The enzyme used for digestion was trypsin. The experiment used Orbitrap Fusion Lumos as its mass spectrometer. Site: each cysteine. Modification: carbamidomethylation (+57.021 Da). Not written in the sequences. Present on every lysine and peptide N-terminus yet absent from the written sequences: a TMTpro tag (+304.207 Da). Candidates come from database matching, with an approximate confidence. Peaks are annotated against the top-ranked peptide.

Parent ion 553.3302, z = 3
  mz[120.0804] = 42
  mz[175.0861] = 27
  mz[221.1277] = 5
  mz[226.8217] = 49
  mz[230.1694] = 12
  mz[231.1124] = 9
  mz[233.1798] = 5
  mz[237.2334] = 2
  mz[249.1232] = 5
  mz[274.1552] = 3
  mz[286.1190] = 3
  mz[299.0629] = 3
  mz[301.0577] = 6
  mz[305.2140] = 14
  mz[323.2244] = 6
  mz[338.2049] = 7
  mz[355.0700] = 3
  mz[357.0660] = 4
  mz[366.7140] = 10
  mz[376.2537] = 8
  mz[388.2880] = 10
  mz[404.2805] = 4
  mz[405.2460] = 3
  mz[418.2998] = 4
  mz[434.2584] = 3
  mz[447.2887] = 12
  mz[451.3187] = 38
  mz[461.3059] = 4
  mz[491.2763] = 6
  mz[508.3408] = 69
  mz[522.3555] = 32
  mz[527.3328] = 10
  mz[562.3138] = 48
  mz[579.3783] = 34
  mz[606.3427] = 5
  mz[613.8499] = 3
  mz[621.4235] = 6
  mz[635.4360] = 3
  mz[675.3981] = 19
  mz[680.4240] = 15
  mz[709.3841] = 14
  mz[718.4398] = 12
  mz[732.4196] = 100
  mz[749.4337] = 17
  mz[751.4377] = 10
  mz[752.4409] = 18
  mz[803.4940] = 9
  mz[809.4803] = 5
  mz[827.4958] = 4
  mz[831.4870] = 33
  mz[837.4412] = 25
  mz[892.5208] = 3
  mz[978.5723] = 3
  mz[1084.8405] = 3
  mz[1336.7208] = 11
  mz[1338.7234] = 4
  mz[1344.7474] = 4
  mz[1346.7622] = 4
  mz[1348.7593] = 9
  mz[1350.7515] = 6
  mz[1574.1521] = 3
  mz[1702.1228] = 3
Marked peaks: {"451.3187": "y_1", "508.3408": "y_2", "579.3783": "y_3", "680.4240": "y_4", "827.4958": "y_5", "434.2584": "b_1", "491.2763": "b_2", "562.3138": "b_3", "675.3981": "b_4", "732.4196": "b_5", "831.4870": "b_6", "809.4803": "y_5-H2O", "405.2460": "y_5-H2O(2+)", "803.4940": "a_6", "221.1277": "FT-CO internal", "231.1124": "FT-H2O internal", "249.1232": "FT internal", "120.0804": "Imm-F", "305.2140": "cleaved tag"}
Candidates: {"EGAIGVFTAGK": "confident, 99%"}
PTMs: only the fixed ones
Formula: C63[13C]14H126N14[15N]4O21
Share of listed intensity explained: 54%
Precursor neutral mass: 1656.969 Da